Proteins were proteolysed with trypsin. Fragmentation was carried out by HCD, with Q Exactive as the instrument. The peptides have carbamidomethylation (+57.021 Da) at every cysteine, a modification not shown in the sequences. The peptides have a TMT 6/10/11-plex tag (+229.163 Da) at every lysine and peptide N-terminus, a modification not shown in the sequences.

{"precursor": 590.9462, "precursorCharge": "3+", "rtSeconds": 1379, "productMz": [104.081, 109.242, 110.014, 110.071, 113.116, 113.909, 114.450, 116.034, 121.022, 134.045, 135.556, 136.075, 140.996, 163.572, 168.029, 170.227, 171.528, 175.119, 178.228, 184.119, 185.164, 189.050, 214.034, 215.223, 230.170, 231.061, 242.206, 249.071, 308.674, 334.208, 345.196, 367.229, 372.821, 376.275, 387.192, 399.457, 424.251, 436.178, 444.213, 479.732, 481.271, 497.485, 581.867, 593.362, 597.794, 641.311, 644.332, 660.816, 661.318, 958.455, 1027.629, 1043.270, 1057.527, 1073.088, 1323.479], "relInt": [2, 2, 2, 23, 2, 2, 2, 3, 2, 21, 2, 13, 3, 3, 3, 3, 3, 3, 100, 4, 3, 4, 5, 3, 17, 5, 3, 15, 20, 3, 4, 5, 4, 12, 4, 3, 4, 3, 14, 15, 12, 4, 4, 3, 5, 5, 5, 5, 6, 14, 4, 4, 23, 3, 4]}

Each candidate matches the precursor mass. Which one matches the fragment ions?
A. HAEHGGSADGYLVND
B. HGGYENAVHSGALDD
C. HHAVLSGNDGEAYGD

Chosen: B (HGGYENAVHSGALDD). Matched fragment ions of the b and y series: 3 for A, 14 for B and 3 for C.

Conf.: almost certain
Peak labels: Imm-H 110.071, b8 1057.527, y1 134.045, whole tag 230.170, y2 249.071, b7 2+ 479.732, b7 958.455, b6 2+ 444.213, Imm-Y 136.075, b3 481.271, b11-H2O 2+ isotope 661.318, b1 367.229, y2-H2O 231.061, b10 2+ 641.311, b9 2+ 597.794, b4 644.332, b11-H2O 2+ 660.816, b2 424.251, b5 2+ 387.192, b1 2+ 184.119, y1-H2O 116.034